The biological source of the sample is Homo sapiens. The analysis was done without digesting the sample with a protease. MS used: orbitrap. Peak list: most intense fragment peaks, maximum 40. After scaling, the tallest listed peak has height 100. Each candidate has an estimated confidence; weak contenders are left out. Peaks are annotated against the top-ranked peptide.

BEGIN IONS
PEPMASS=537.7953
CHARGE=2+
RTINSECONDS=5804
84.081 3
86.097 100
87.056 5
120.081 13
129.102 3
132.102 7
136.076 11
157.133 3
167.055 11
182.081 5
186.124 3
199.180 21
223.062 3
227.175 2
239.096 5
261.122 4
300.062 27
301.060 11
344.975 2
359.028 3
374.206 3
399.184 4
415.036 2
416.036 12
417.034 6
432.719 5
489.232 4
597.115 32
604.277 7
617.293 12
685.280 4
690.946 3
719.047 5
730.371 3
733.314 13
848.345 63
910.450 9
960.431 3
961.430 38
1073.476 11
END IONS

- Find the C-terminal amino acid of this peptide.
  Leucine or isoleucine, symbol L/I.

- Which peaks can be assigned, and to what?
  132.102: y1, 261.122: b2, 374.206: b3, 489.232: b4, 617.293: b5, 730.371: b6, 86.097: immonium L/I, 87.056: immonium N, 136.076: immonium Y

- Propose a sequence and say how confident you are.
  PYLDQINVI
Chance of being right: 0.99
Alternative assignments: nothing close

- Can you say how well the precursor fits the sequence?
  The theoretical value, m/z 537.7951, yields a relative error of +0.3 ppm.

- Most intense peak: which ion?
  The peak at m/z 86.097 is immonium L/I: the immonium ion of leucine or isoleucine.

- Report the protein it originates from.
  Biogenesis of lysosome-related organelles complex 1 subunit 2 (BLOC1S2, Q6QNY1), residues 103 to 111.

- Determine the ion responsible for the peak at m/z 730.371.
  The peak at m/z 730.371 is the ion b6, which here means the first 6 residues (PYLDQI), charge 1+.